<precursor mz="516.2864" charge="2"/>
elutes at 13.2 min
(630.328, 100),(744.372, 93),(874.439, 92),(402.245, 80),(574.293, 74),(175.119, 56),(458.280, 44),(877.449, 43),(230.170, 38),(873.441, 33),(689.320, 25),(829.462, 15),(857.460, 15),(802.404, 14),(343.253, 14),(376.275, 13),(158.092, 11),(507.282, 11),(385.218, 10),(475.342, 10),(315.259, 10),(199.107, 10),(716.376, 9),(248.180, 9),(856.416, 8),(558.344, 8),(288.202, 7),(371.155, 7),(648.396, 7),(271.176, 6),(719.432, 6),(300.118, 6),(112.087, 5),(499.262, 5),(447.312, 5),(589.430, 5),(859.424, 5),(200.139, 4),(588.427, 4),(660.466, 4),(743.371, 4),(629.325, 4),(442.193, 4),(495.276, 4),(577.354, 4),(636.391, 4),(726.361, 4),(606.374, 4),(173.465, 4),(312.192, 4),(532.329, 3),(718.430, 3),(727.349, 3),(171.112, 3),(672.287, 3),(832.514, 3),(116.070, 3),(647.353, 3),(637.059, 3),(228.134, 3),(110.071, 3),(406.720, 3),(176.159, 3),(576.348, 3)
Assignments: 112.087 Imm-R-NH3, 158.092 y1-NH3, 175.119 y1, 200.139 internal-NI-CO, 228.134 internal-NI, 230.170 tag ion, 271.176 y2-NH3, 288.202 y2, 315.259 a1, 343.253 b1, 385.218 y3-NH3, 402.245 y3, 458.280 b2, 499.262 y4-H2O, 507.282 precursor-H2O++, 574.293 y5, 630.328 b4, 672.287 y6-NH3, 689.320 y6, 716.376 a5, 726.361 b5-H2O, 727.349 b5-NH3, 744.372 b5, 829.462 a6, 857.460 b6
Putative peptide: (tmt)-LDGDNIR
How sure: 0.95
Mods: a TMT 6/10/11-plex tag on the N-terminus
Formula: C40[13C]4H75N12[15N]O15
Precursor error: -2.7 ppm
Matched intensity: 64%
Protein's organism: Chaetomium thermophilum
Stretches of unproven order: G3-D4

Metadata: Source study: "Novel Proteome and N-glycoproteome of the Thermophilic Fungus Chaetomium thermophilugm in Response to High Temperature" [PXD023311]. Sample source (organism): Thermochaetoides thermophila. Experimental condition: strain: CGMCC 3.17990; material: mycelium; medium: CCM medium; time: 3 days growth; temperature: 30, 50 and 55 °C mixed in one TMT set; fraction: 6. For digestion, trypsin was used. Fragment spectra were generated by HCD and measured on Q Exactive Plus.